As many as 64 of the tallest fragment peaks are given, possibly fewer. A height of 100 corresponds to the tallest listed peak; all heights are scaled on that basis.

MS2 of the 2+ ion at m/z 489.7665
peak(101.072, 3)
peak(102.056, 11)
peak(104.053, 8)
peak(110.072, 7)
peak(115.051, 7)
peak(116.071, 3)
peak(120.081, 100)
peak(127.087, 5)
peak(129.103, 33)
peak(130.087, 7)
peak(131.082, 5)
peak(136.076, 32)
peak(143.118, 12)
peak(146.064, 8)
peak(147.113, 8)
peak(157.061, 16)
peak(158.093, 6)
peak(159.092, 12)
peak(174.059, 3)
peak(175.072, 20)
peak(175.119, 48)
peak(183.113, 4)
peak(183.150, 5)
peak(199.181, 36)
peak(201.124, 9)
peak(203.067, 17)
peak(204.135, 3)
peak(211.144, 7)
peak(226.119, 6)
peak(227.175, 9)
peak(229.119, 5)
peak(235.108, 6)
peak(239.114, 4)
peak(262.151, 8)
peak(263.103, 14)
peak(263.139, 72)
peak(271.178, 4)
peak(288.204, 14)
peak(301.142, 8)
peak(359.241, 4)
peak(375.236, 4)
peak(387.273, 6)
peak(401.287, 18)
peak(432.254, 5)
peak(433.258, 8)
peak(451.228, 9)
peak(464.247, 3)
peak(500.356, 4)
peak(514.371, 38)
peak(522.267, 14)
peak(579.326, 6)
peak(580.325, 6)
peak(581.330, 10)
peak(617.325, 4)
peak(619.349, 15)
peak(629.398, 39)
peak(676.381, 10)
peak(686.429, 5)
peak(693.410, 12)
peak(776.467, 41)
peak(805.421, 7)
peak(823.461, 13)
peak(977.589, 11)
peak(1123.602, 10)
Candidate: SDFDLLLR
Match probability: 99%
Modified residues: none | Molecular formula: C44H71N11O14 | Precursor mass error: +0.3 ppm | Explained intensity: 39% | Backbone bonds with an ion: 6 of 7 | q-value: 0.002 | Species: Trypanosoma brucei | Residues whose order the peaks leave open: S1-D2
What each peak is:
peak(101.072, 3) none
peak(102.056, 11) none
peak(104.053, 8) none
peak(110.072, 7) none
peak(115.051, 7) none
peak(116.071, 3) none
peak(120.081, 100) imm. F
peak(127.087, 5) none
peak(129.103, 33) none
peak(130.087, 7) none
peak(131.082, 5) none
peak(136.076, 32) none
peak(143.118, 12) none
peak(146.064, 8) none
peak(147.113, 8) none
peak(157.061, 16) none
peak(158.093, 6) y1-NH3
peak(159.092, 12) none
peak(174.059, 3) none
peak(175.072, 20) a2
peak(175.119, 48) y1
peak(183.113, 4) none
peak(183.150, 5) none
peak(199.181, 36) none
peak(201.124, 9) none
peak(203.067, 17) b2
peak(204.135, 3) none
peak(211.144, 7) none
peak(226.119, 6) none
peak(227.175, 9) none
peak(229.119, 5) none
peak(235.108, 6) none
peak(239.114, 4) none
peak(262.151, 8) none
peak(263.103, 14) none
peak(263.139, 72) none
peak(271.178, 4) y2-NH3
peak(288.204, 14) y2
peak(301.142, 8) none
peak(359.241, 4) none
peak(375.236, 4) none
peak(387.273, 6) none
peak(401.287, 18) y3
peak(432.254, 5) none
peak(433.258, 8) none
peak(451.228, 9) none
peak(464.247, 3) none
peak(500.356, 4) none
peak(514.371, 38) y4
peak(522.267, 14) none
peak(579.326, 6) none
peak(580.325, 6) none
peak(581.330, 10) none
peak(617.325, 4) none
peak(619.349, 15) none
peak(629.398, 39) y5
peak(676.381, 10) none
peak(686.429, 5) none
peak(693.410, 12) none
peak(776.467, 41) y6
peak(805.421, 7) none
peak(823.461, 13) none
peak(977.589, 11) none
peak(1123.602, 10) none

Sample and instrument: Species: Trypanosoma brucei. Sample conditions: material: cells; time: bloodstream form. Digest: trypsin. Measured on Q Exactive. Fragments with a clear isotope pattern were recalculated as singly charged ions.